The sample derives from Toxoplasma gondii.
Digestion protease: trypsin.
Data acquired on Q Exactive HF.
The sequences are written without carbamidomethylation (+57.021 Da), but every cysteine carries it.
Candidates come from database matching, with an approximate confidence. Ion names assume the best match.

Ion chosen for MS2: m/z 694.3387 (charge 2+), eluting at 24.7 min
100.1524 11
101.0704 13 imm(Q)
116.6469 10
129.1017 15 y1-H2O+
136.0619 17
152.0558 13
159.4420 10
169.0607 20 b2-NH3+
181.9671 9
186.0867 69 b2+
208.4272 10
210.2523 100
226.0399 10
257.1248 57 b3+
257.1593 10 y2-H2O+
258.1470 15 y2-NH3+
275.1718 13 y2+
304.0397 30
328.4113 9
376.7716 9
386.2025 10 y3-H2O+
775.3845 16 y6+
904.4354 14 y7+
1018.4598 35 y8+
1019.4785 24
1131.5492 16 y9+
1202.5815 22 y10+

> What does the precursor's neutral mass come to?
With 1.00728 as the proton mass, (m/z − 1.00728) × 2 = 1386.663 Da.

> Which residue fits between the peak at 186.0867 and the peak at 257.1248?
The match is alanine (A): gap 71.0381, residue mass 71.0371.

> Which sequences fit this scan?
* GQALNEEELEQK: 99%

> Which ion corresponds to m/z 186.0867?
The ion b2+ gives the peak at m/z 186.0867; it corresponds to the first 2 residues (GQ), charge 1+.